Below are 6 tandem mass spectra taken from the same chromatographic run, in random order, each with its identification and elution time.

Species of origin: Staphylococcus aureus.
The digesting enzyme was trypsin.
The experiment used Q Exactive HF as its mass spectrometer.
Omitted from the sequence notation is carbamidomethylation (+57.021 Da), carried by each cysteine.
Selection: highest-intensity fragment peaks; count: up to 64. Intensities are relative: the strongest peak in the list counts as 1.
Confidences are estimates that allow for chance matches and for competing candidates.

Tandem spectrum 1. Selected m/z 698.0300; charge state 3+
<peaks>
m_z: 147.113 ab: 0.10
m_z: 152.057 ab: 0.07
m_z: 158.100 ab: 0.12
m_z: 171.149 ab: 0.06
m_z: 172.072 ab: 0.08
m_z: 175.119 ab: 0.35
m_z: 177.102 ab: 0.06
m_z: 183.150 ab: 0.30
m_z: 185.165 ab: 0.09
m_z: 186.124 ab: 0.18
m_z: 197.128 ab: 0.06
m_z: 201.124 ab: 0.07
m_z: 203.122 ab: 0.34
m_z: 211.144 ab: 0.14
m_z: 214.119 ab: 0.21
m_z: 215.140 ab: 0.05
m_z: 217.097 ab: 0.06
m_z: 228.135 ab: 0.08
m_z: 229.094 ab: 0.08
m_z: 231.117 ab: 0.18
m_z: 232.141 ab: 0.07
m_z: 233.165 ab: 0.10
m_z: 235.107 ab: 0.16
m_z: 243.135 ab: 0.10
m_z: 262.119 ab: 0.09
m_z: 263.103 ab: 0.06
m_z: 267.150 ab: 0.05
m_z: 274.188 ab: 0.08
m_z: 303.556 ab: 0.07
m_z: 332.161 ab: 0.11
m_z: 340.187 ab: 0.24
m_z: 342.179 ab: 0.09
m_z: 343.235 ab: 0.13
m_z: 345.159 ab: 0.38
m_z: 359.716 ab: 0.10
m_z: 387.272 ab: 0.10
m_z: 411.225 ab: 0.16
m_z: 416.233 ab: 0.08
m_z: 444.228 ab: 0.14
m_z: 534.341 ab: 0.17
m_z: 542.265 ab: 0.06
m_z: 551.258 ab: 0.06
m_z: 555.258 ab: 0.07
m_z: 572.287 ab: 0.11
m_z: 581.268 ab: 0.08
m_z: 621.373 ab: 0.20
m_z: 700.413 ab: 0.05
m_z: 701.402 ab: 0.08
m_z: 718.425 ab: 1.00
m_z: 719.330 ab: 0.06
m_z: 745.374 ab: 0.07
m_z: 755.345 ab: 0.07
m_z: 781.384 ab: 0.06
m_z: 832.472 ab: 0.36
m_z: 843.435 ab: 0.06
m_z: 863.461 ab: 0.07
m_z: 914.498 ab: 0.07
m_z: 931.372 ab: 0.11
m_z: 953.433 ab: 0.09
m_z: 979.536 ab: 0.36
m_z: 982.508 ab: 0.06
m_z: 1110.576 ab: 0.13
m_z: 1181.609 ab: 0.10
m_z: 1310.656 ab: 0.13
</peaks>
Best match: MVNVQPIEAMFNPSFIVR [near certain]
Annotated peaks:
- y_1, 175.119
- int PI-CO, 183.150
- int VN-CO, 186.124
- a_2, 203.122
- int PI, 211.144
- int VN, 214.119
- int IE-CO, 215.140
- int SF-H2O, 217.097
- int VQ, 228.135
- b_2, 231.117
- int SF, 235.107
- int IE, 243.135
- int FN, 262.119
- y_2, 274.188
- int PSF, 332.161
- int PIE, 340.187
- int NVQ, 342.179
- b_3, 345.159
- y_6 2+, 359.716
- y_3, 387.272
- int PIEA, 411.225
- a_4, 416.233
- b_4, 444.228
- y_4, 534.341
- int PIEAM, 542.265
- b_5-NH3, 555.258
- b_5, 572.287
- y_5, 621.373
- y_6-H2O, 700.413
- y_6-NH3, 701.402
- y_6, 718.425
- y_7, 832.472
- y_8, 979.536
- b_9, 982.508
- y_9, 1110.576
- y_10, 1181.609
- y_11, 1310.656
Recorded at 115.7 min

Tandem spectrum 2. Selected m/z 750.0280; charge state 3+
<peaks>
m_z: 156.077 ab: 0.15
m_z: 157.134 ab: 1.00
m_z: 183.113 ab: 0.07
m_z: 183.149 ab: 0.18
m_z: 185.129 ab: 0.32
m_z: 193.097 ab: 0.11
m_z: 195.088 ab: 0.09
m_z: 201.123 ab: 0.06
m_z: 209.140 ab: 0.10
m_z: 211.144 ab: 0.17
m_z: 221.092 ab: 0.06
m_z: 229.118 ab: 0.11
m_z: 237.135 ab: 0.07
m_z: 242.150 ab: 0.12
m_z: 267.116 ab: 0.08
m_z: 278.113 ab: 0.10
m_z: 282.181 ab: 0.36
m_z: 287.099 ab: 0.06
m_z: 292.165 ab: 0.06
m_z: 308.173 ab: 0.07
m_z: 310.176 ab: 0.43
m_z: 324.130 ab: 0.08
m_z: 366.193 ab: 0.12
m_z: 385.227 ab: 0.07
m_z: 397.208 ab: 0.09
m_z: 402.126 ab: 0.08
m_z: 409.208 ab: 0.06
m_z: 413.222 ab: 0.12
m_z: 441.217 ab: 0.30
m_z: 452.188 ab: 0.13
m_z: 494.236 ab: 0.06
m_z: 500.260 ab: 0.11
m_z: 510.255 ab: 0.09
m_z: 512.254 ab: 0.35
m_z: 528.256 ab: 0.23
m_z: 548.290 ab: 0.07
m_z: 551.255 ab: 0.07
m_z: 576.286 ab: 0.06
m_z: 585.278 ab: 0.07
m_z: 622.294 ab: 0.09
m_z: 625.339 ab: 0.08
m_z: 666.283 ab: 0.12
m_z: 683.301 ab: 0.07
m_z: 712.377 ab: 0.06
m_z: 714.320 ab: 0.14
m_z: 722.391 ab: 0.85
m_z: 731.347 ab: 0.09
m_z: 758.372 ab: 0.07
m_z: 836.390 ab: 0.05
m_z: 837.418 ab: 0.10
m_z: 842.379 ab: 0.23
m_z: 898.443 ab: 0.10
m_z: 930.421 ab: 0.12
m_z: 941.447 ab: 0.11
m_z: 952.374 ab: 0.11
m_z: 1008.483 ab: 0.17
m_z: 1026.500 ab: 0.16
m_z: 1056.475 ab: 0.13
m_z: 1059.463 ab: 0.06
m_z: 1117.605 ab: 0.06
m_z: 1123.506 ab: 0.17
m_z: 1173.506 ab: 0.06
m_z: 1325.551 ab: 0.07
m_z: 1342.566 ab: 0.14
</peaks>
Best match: ALGYGIHGEQVDGNDPLAMYK [near certain]
Annotated peaks:
- a_2, 157.134
- int PL-CO, 183.149
- b_2, 185.129
- int GY-CO, 193.097
- int HG, 195.088
- int PL, 211.144
- int GY, 221.092
- b_3, 242.150
- int GYG, 278.113
- int PLA, 282.181
- int DGN, 287.099
- y_2-H2O, 292.165
- int GIH, 308.173
- y_2, 310.176
- int HGE, 324.130
- int DPLA, 397.208
- int DGND, 402.126
- int PLAM, 413.222
- y_3, 441.217
- int HGEQ, 452.188
- y_4, 512.254
- int PLAMY, 576.286
- y_5, 625.339
- b_7, 712.377
- y_6, 722.391
- y_7, 837.418
- b_9, 898.443
- y_9, 1008.483
- b_10, 1026.500
- y_10, 1123.506
Further peaks fit a co-eluting peptide: LDVNEGDTFTFDK [z=2] - b_2 229.118, y_3 409.208, y_4 510.255, y_6 758.372, y_8 930.421, y_9 1059.463, y_10 1173.506
Recorded at 77.9 min

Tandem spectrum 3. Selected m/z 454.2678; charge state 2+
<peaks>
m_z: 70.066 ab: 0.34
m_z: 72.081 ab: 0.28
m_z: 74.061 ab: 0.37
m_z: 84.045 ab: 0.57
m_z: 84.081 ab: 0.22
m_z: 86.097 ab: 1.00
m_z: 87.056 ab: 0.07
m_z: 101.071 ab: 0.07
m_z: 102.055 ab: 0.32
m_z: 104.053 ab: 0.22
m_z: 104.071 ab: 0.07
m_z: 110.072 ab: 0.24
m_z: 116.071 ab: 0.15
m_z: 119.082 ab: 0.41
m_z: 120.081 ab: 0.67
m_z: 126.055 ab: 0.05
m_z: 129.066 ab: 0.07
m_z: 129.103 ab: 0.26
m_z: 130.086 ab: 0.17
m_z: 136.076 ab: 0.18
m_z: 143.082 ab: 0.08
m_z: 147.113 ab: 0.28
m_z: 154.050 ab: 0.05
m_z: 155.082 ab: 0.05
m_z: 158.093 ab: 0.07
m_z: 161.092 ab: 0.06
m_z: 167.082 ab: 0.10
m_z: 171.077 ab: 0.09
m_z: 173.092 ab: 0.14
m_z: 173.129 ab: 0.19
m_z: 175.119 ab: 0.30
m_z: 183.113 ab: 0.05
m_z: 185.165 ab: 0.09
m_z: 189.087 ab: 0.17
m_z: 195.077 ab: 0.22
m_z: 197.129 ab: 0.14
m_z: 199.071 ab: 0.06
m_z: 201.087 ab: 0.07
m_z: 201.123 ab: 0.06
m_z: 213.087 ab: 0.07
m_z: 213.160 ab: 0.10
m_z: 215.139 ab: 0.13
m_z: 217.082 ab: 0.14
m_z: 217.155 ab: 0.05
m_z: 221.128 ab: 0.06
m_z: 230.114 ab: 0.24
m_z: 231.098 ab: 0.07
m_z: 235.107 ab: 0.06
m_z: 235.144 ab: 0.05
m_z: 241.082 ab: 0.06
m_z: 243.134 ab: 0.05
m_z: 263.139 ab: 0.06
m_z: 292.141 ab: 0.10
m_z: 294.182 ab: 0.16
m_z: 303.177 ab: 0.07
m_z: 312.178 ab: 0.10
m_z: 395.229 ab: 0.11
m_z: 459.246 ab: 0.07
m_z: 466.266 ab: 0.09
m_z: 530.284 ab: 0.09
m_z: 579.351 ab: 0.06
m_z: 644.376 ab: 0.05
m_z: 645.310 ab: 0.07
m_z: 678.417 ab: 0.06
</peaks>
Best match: TQVLATFK [near certain]
Annotated peaks:
- imm V, 72.081
- a_1, 74.061
- imm Q-NH3, 84.045
- imm K-NH3, 84.081
- imm L/I, 86.097
- imm Q, 101.071
- imm F, 120.081
- y_1-H2O, 129.103
- y_1-NH3, 130.086
- y_1, 147.113
- b_2-NH3, 213.087
- b_2, 230.114
- y_2, 294.182
- y_3, 395.229
- y_4, 466.266
- y_5, 579.351
- y_6, 678.417
Recorded at 59.2 min

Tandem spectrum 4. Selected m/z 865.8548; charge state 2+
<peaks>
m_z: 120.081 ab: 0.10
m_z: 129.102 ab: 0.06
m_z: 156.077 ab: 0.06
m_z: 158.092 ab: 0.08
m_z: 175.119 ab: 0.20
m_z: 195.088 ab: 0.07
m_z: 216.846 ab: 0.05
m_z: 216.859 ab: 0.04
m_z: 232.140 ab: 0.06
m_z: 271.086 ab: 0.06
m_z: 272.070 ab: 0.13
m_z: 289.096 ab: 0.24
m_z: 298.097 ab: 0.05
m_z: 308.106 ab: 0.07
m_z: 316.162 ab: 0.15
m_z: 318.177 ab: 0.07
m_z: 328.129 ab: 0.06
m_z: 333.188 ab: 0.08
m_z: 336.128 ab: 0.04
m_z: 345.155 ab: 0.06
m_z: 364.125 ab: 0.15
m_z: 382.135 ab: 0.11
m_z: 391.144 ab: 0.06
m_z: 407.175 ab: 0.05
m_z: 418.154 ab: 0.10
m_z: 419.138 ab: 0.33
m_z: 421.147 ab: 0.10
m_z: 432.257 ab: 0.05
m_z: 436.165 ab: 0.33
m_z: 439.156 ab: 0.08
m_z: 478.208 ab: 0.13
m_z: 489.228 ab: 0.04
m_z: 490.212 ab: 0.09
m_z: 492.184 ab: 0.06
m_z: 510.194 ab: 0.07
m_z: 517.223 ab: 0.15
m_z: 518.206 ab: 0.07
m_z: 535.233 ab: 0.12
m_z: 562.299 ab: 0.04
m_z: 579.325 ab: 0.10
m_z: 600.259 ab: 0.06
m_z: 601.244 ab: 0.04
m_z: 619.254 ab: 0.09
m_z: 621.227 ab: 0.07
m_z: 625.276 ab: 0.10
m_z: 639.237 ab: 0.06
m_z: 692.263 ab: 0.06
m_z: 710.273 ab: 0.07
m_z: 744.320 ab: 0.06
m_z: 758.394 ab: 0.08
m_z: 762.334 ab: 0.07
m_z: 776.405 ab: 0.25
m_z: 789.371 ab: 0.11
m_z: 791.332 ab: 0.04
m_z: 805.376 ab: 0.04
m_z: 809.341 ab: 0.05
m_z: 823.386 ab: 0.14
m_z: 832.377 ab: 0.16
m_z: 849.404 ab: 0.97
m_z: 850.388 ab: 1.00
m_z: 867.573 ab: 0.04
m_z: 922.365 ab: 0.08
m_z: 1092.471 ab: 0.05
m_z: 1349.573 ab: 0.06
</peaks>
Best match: EDHGAEAVCHFCGNK [near certain]
Annotated peaks:
- imm F, 120.081
- y_1-H2O, 129.102
- y_3, 318.177
- b_3-H2O, 364.125
- b_3, 382.135
- b_4-H2O, 421.147
- b_4, 439.156
- y_4, 478.208
- b_5-H2O, 492.184
- b_5, 510.194
- b_6-H2O, 621.227
- y_5, 625.276
- b_6, 639.237
- b_7-H2O, 692.263
- b_7, 710.273
- y_6, 762.334
- b_8-H2O, 791.332
- b_8, 809.341
- y_7, 922.365
- y_9, 1092.471
- y_12, 1349.573
Recorded at 42.0 min

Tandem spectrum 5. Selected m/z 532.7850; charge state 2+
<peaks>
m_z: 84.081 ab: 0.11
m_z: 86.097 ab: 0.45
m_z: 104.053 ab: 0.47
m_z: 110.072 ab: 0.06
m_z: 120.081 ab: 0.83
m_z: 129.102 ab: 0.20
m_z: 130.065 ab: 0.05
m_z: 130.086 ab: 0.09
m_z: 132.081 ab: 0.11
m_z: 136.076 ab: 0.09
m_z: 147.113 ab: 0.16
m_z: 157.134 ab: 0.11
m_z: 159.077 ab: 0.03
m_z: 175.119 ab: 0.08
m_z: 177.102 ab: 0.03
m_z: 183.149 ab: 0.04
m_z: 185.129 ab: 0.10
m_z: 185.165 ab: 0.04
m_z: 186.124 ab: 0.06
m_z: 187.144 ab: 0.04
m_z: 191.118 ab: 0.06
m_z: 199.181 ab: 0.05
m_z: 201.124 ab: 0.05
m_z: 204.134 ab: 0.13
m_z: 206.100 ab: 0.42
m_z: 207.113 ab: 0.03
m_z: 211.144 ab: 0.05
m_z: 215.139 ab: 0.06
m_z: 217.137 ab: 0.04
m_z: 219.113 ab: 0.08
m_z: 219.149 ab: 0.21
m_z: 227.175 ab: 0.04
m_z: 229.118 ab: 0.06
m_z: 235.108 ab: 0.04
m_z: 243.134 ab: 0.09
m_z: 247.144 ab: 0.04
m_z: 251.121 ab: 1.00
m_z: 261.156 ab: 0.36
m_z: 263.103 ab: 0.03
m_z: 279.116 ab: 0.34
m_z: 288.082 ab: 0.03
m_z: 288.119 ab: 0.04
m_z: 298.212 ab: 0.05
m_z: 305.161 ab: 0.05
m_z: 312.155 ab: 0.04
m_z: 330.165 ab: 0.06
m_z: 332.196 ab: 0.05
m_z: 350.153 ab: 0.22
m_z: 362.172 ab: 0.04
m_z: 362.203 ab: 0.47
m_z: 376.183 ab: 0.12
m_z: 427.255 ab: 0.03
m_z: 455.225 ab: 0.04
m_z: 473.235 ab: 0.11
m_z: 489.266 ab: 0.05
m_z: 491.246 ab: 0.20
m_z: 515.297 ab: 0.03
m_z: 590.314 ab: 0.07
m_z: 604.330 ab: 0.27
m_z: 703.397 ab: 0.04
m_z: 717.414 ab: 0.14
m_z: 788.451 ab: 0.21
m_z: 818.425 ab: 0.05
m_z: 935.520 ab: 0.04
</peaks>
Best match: VFDLTIDGGK [near certain]
Annotated peaks:
- imm K-NH3, 84.081
- imm L/I, 86.097
- imm F, 120.081
- y_1-H2O, 129.102
- y_1-NH3, 130.086
- y_1, 147.113
- y_2-H2O, 186.124
- y_2, 204.134
- a_2, 219.149
- b_2, 247.144
- y_3, 261.156
- int DLT-H2O, 312.155
- int DLT, 330.165
- b_3, 362.172
- y_4, 376.183
- y_5, 489.266
- y_6, 590.314
- y_7, 703.397
- y_8, 818.425
Further peaks fit a co-eluting peptide: MFAIIETGGK [z=2] - b_2 279.116, b_3 350.153, y_4 362.203, y_5 491.246, y_6 604.330, y_7 717.414, y_8 788.451, y_9 935.520
Recorded at 75.3 min

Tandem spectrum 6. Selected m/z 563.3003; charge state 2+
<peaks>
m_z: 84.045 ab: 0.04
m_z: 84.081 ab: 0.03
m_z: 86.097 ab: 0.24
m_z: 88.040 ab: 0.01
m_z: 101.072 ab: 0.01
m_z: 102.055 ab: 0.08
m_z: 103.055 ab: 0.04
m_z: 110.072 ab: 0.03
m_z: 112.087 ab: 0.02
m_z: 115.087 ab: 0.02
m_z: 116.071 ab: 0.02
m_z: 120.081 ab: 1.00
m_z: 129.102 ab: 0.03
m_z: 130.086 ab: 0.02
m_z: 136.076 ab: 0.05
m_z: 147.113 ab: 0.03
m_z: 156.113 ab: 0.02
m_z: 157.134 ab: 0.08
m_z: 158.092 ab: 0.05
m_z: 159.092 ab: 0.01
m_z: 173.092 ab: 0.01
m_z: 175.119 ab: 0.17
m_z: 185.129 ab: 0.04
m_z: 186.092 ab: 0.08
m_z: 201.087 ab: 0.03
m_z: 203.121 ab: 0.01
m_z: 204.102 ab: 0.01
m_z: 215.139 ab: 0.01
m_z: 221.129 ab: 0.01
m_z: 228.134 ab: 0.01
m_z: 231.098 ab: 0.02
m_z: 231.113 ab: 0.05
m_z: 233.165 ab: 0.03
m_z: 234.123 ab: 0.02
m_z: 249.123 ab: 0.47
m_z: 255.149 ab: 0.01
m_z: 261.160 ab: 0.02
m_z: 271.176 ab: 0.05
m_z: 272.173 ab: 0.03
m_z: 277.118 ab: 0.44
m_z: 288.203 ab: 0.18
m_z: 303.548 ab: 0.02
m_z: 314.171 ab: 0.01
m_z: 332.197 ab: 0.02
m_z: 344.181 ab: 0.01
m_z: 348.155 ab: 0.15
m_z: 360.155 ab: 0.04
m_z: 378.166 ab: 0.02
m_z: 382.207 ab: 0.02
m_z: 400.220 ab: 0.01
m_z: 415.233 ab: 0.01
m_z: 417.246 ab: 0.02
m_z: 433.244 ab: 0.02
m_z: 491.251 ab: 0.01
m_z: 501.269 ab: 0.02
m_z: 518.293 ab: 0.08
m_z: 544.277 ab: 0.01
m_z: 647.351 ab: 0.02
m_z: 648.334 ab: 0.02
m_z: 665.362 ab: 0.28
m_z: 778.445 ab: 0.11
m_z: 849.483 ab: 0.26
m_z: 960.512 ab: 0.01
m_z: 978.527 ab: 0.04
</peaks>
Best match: FEAIFTELR [near certain]
Annotated peaks:
- imm E-H2O, 84.045
- imm L/I, 86.097
- imm E, 102.055
- imm R-NH3, 112.087
- imm F, 120.081
- int AI-CO, 157.134
- y_1-NH3, 158.092
- int EA-CO, 173.092
- y_1, 175.119
- int AI, 185.129
- int EA, 201.087
- int TE, 231.098
- int IF-CO, 233.165
- a_2, 249.123
- int IF, 261.160
- y_2-NH3, 271.176
- b_2, 277.118
- y_2, 288.203
- int EAI, 314.171
- int AIF, 332.197
- int TEL, 344.181
- b_3, 348.155
- int FTE-H2O, 360.155
- int FTE, 378.166
- y_3-NH3, 400.220
- y_3, 417.246
- int AIFT, 433.244
- int IFTE, 491.251
- y_4-NH3, 501.269
- y_4, 518.293
- y_5-H2O, 647.351
- y_5-NH3, 648.334
- y_5, 665.362
- y_6, 778.445
- y_7, 849.483
- y_8-H2O, 960.512
- y_8, 978.527
Recorded at 88.2 min